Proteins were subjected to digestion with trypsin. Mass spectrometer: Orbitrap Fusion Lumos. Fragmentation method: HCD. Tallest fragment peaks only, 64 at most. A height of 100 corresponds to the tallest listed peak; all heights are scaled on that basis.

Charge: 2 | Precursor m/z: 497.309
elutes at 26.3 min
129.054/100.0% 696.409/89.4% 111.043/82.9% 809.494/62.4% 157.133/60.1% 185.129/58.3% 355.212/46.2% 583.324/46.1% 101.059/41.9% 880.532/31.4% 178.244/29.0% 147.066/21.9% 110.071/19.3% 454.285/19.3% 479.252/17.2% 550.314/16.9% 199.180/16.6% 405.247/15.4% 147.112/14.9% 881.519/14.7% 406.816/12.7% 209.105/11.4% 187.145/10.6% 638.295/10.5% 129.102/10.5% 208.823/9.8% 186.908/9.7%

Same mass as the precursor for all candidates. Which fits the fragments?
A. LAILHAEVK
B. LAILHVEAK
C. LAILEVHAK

C
Ion matches (b and y): 7 for A, 7 for B and 9 for C.

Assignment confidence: confident
Ion assignments:
- imm H, 110.071
- y1-H2O, 129.102
- y1, 147.112
- a2, 157.133
- b2, 185.129
- internal HA, 209.105
- y3, 355.212
- y7^2, 405.247
- y4, 454.285
- y5, 583.324
- y6, 696.409
- y7, 809.494
- y8, 880.532